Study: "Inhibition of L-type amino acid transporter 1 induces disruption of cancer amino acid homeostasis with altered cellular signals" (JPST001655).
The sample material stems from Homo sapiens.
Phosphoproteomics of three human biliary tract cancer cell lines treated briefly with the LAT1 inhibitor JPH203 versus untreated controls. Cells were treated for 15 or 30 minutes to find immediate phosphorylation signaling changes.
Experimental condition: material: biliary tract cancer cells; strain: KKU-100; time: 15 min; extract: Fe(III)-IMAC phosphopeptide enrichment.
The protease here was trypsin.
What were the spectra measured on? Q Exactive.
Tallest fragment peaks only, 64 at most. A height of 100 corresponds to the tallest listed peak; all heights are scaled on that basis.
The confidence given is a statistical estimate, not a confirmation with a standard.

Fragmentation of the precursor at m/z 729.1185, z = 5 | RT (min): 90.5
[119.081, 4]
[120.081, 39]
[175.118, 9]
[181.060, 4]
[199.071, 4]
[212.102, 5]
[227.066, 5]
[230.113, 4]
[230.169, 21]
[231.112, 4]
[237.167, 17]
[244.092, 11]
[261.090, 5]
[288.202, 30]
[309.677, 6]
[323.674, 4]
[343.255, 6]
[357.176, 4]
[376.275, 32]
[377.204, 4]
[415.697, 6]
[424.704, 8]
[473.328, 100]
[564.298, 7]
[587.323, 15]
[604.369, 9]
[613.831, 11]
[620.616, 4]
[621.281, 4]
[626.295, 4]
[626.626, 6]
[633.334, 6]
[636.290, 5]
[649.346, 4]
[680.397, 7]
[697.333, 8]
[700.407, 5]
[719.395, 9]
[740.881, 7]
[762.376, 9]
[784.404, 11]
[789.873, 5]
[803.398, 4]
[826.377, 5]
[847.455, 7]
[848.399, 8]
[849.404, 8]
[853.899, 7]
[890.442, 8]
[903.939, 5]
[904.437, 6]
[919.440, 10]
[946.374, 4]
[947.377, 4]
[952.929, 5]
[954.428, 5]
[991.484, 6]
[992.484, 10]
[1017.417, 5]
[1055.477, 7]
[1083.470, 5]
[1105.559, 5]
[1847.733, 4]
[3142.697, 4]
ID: [+229.1629]-LEDSEVRS[+79.9663]VAS[+79.9663]NQSEMEFS[+79.9663]SLQDMPK[+229.1629]
Match probability: 40%
Not ruled out: [+229.1629]-LEDSEVRS[+79.9663]VAS[+79.9663]NQSEMEFSS[+79.9663]LQDMPK[+229.1629] (confidence 35%); [+229.1629]-LEDSEVRS[+79.9663]VAS[+79.9663]NQS[+79.9663]EMEFSSLQDMPK[+229.1629] (confidence 20%)
Positional isomers that this scan does not fully resolve.
From protein: Cell cycle and apoptosis regulator protein 2 (CCAR2, Q8N163)
Position in protein: 668-693
Precursor neutral mass: 3640.556 Da
Matched peaks for the first candidate:
ion	m/z
y1	376.275
y2	473.328
y2++	237.167
y3	604.369
y4	719.395
y5	847.455
b1	343.255
b3	587.323
b5	803.398
y11-H3PO4++	762.376
b8-H3PO4++	564.298
b9-H3PO4++	613.831
b10-H3PO4++	649.346
b12-H3PO4++	789.873
b13-H3PO4++	853.899
int QD	244.092
int EM	261.090
int LQD	357.176
immonium F	120.081
cleaved tag	230.169